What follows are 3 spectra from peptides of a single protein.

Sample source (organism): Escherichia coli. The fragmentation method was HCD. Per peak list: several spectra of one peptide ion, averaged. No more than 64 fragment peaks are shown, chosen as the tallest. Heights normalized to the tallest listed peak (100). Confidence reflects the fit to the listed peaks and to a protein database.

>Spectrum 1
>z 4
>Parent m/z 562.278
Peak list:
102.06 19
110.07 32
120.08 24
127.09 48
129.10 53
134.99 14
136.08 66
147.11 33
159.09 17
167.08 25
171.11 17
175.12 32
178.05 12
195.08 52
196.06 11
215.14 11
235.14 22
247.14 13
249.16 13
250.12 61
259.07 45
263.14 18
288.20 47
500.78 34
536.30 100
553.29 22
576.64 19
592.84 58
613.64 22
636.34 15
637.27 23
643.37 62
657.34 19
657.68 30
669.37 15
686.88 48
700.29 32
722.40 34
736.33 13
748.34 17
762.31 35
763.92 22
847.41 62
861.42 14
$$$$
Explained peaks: 536.30 = y(9)^2, 643.37 = y(11)^2, 592.84 = y(10)^2, 686.88 = y(12)^2, 288.20 = y(2), 259.07 = b(2)-H2O, 500.78 = y(8)^2, 722.40 = y(13)^2, 110.07 = H immonium, 175.12 = y(1), 657.68 = y(17)^3 M+1, 576.64 = y(15)^3, 102.06 = a(1), 657.34 = y(17)^3
What it could be:
1. EM[+15.9949]LEHM[+15.9949]ASTLAQGERIEIR 99%

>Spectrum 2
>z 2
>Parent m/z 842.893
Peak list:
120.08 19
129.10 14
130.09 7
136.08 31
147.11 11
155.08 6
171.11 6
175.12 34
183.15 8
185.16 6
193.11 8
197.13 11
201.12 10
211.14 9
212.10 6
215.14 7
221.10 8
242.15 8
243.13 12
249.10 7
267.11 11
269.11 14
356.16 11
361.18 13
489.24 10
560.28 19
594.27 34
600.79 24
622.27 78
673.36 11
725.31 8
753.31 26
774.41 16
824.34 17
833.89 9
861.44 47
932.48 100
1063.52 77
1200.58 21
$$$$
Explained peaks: 932.48 = y(9), 622.27 = b(5), 1063.52 = y(10), 861.44 = y(8), 594.27 = a(5), 175.12 = y(1), 753.31 = b(6), 600.79 = y(11)^2, 1200.58 = y(11), 560.28 = y(5), 824.34 = b(7), 774.41 = y(7), 269.11 = int(HM), 361.18 = y(3), 243.13 = int(LE), 356.16 = b(3), 267.11 = int(EH), 197.13 = int(TL-H2O), 673.36 = y(6), 489.24 = y(4), 833.89 = parent-H2O^2, 725.31 = a(6), 215.14 = int(TL), 249.10 = int(EH-H2O)
What it could be:
1. E[-18.0106]MLEHMASTLAQGER 99%

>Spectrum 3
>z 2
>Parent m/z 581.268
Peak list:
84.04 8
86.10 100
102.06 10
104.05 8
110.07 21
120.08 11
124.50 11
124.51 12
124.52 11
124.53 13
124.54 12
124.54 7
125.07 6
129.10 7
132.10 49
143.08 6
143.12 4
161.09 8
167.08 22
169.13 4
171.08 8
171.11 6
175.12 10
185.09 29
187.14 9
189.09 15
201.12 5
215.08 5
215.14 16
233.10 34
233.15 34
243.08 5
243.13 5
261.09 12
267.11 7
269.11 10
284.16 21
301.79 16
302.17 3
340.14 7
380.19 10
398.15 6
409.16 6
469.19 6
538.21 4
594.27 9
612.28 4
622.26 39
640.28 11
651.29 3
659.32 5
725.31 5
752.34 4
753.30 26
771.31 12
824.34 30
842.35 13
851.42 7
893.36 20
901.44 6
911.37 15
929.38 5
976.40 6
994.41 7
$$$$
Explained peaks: 86.10 = L/I immonium, 132.10 = y(1), 622.26 = b(5)-H2O, 233.15 = y(2), 233.10 = a(2), 824.34 = b(7)-H2O, 753.30 = b(6)-H2O, 110.07 = H immonium, 215.14 = y(2)-H2O, 189.09 = int(ST), 911.37 = b(8)-H2O, 842.35 = b(7), 771.31 = b(6), 261.09 = b(2), 640.28 = b(5), 269.11 = int(HM), 102.06 = a(1), 380.19 = int(LEH), 171.08 = int(ST-H2O), 161.09 = int(ST-CO), 104.05 = M immonium, 84.04 = E-H2O immonium, 340.14 = int(HMA), 267.11 = int(EH), 398.15 = int(EHM), 469.19 = int(EHMA), 901.44 = y(8), 929.38 = b(8), 243.08 = b(2)-H2O, 243.13 = int(LE), 659.32 = y(6), 612.28 = a(5), 302.17 = y(3)-H2O
What it could be:
1. EMLEHMASTL 99%

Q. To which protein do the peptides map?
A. Integration host factor subunit beta (ihfB, P0A6Y1).

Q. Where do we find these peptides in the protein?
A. EMLEHMASTL (28-37), EMLEHMASTLAQGER (28-42), EMLEHMASTLAQGERIEIR (28-46).

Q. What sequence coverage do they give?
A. Coverage: 19 of 94 residues, 20%.